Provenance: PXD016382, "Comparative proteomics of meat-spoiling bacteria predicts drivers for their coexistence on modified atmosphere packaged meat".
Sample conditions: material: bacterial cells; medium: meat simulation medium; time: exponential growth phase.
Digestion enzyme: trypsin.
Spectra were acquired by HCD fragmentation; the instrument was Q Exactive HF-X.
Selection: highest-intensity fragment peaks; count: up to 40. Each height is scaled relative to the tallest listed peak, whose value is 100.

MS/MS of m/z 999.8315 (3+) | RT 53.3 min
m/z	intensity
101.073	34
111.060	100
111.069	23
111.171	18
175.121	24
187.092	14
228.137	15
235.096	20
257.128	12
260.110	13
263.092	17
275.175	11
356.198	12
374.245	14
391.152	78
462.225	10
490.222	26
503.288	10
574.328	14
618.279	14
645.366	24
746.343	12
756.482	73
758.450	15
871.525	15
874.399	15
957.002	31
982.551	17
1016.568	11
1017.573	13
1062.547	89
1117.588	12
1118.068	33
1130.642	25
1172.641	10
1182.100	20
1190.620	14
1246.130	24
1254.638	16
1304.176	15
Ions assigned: {"y2": 275.175, "y3": 374.245, "y4": 503.288, "y5": 574.328, "y6": 645.366, "y7": 758.450, "y10": 1172.641, "y16++": 957.002, "y18++": 1062.547, "y20++": 1190.620, "y21++": 1254.638, "y22++": 1304.176, "b2": 263.092, "b3": 391.152, "b4": 490.222, "b5": 618.279, "b6": 746.343, "b7": 874.399, "y19-NH3++": 1118.068, "y20-NH3++": 1182.100, "y21-NH3++": 1246.130, "a2": 235.096, "a4": 462.225, "internal QV": 228.137, "internal QQ": 257.128, "internal MQ": 260.110, "internal QVQ": 356.198, "Q immonium": 101.073}
Suggested sequence: MMQVQQQPNPEQEKEWDIIAAEVQK
ID confidence: 0.99
Modified residues: none
Theoretical neutral mass: 2996.4372 Da
Precursor error: +11.8 ppm
Share of listed intensity explained: 64%
Backbone bonds with an ion: 14 of 24
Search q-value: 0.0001
Observed mass: 2996.473 Da
Residues the ladder does not order: P8-N9, P10-E15, W16-I18, Q24-K25